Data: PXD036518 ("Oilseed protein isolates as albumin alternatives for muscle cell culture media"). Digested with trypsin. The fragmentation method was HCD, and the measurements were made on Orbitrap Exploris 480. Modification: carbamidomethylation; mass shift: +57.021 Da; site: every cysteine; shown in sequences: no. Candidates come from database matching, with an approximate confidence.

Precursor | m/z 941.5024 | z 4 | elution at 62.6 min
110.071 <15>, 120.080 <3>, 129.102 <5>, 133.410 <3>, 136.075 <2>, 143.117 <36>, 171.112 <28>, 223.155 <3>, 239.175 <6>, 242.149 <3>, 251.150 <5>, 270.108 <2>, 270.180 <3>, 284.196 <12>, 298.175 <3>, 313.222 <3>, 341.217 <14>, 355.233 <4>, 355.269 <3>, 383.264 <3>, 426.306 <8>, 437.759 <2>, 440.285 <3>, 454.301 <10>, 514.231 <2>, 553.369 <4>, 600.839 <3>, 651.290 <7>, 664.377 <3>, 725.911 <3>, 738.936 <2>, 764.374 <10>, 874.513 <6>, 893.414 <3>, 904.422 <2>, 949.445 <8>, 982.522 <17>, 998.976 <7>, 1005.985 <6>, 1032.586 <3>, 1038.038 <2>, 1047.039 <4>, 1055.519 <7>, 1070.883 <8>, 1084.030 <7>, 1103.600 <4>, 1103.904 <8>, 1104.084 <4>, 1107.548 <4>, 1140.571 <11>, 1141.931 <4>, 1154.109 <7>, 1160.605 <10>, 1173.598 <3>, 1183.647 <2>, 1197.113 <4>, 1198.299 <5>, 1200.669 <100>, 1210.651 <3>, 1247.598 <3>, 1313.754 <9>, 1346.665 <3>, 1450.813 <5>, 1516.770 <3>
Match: AVLGLVSESETEKITLEPGDMIHIPAGTPLYIVNR
Confidence: highly likely
Also possible: none in contention
PTMs: none; Formula: C168H276N42O53S; Calculated monoisotopic mass: 3761.9914 Da; Share of listed intensity explained: 74%; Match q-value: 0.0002
Assigned peaks:
110.071	Imm-H
136.075	Imm-Y
143.117	a2
171.112	b2
223.155	internal-IH-CO
251.150	internal-IH
270.108	internal-PGD
270.180	internal-VLG
284.196	b3
313.222	a4
341.217	b4
383.264	internal-VLGL
426.306	a5
437.759	y7++
454.301	b5
514.231	internal-PGDMI
553.369	b6
600.839	y11++
651.290	internal-PGDMIH
664.377	y5
725.911	y13++
874.513	y7
982.522	y18++
1032.586	y9
1038.038	y19-H2O++
1047.039	y19++
1070.883	y29+++
1103.904	y30+++
1154.109	y21++
1160.605	y32+++
1183.647	y11-NH3
1198.299	y33+++
1200.669	y11
1210.651	y22++
1313.754	y12
1450.813	y13